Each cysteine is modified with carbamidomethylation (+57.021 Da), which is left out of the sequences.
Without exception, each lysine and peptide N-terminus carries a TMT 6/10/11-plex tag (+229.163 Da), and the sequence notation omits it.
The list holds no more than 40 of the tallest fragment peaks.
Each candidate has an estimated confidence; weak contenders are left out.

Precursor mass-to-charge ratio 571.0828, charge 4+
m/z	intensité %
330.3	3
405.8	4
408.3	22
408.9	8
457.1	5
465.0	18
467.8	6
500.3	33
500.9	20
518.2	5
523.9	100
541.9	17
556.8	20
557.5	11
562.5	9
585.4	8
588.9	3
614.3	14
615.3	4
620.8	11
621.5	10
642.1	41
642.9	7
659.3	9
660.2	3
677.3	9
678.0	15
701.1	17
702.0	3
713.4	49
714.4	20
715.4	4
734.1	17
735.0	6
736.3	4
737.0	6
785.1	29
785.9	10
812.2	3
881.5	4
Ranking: {"GVLDVPACQIAIRPEGK": "very strong"}
Mods: only the fixed ones; Precursor error: -0.4 ppm; Protein: 1-phosphatidylinositol 4,5-bisphosphate phosphodiesterase gamma-1 (PLCG1, P19174); Position in protein: 874-890; Protein's organism: Homo sapiens; Observed mass: 2280.302 Da; Order not shown by the fragments: G1-D4, P6-A7, E15-K17
Ion assignments:
* 330.3 = y4^2+
* 408.3 = y5^2+ or y9-H2O^3+
* 465.0 = y6^2+
* 500.3 = y7^2+
* 523.9 = y12^3+
* 556.8 = y8^2+ or y13^3+
* 562.5 = y3
* 585.4 = b9^2+
* 614.3 = b4
* 615.3 = b4 iso1
* 620.8 = y9^2+
* 642.1 = b10^2+
* 659.3 = y4
* 660.2 = y4 iso1
* 677.3 = b11^2+
* 701.1 = y10^2+
* 713.4 = b5
* 714.4 = b5 iso1
* 734.1 = b12^2+
* 785.1 = y12^2+
* 812.2 = b13^2+
* 881.5 = b7

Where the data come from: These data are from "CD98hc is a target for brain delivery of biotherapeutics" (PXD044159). The biological material was derived from Homo sapiens. Proteins were proteolysed with trypsin. Instrument: Orbitrap Fusion; fragmentation: CID. Fragment m/z values are accurate only to about 0.5.